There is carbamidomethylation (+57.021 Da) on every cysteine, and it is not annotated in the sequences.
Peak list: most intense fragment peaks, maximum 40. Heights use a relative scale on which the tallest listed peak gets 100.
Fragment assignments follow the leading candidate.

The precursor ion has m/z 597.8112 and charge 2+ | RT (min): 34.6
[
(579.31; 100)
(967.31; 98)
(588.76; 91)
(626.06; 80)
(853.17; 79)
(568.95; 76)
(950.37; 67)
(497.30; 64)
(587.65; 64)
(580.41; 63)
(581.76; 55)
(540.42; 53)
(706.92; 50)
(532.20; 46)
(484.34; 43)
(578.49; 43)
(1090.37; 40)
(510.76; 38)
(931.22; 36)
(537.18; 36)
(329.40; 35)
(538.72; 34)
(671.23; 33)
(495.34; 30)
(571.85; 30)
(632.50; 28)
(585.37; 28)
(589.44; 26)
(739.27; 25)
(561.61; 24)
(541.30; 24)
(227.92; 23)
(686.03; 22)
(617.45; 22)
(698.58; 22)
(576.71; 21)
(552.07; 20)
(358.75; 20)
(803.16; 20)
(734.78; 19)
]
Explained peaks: 497.30 y4 | 626.06 y5 | 739.27 y6 | 853.17 y7 | 967.31 y8 | 484.34 y8^2 | 227.92 b2 | 568.95 b5 | 552.07 b5-17 | 588.76 prec-18^2 | 589.44 prec-17^2
Matches: {"NINNIEDIIH": "very high"}
Chemical formula: C51H83N15O18
Theoretical neutral mass: 1193.6041 Da
Error: +3.2 ppm
Explained intensity: 36%
Bond coverage: 5 of 9
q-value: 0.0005
Source protein: Uncharacterized membrane protein YgaE (UPF0421/DUF939 family) (C8U37_102175, A0A2T5IQH2)

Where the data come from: Sample organism: Trichococcus patagoniensis. Conditions of this sample: strain: DSM 18806T; material: cells; treatment: growth at 30 °C; extract: French press lysate, in-gel tryptic digest; fraction: gel slice c. The enzyme used for digestion was trypsin. The fragmentation method was CID, and the measurements were made on LTQ Orbitrap. Fragments were measured at unit resolution, so match them within 0.5 m/z.